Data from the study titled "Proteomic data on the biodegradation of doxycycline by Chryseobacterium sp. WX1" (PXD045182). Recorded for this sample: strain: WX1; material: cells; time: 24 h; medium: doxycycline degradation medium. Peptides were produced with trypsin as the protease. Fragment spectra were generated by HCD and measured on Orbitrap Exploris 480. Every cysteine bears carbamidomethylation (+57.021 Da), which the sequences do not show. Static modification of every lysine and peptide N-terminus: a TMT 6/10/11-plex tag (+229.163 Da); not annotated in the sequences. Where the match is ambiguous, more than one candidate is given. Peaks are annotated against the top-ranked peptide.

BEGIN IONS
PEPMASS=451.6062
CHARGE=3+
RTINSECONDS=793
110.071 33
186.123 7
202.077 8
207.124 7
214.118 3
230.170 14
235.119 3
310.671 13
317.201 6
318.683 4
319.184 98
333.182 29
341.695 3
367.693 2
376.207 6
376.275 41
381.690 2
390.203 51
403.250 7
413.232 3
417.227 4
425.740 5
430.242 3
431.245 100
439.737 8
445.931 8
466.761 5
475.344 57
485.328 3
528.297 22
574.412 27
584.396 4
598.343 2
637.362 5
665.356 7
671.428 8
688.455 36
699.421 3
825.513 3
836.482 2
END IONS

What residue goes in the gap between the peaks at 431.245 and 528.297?
Peak-to-peak difference 97.052; matches proline (P), residue mass 97.053.

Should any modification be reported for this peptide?
No.

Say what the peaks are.
b2	431.245
y2	475.344
b5++	390.203
y1	376.275
y4	688.455
H immonium	110.071
b4++	333.182
y3	574.412
b3	528.297
whole tag	230.170
prec-NH3+++	445.931
b6++	439.737
y4-NH3	671.428
a2	403.250
int(NV-CO)	186.123
b4	665.356
int(PH-CO)	207.124
b1	317.201
a4	637.362
int(NV)	214.118
int(PH)	235.119
y5	825.513
b2-H2O	413.232
b5-NH3++	381.690

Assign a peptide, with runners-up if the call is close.
SNPHNVVK
P(correct): 99%
Lower-ranked matches: none

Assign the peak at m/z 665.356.
The signal at m/z 665.356 corresponds to b4, namely the first 4 residues (SNPH), charge 1+.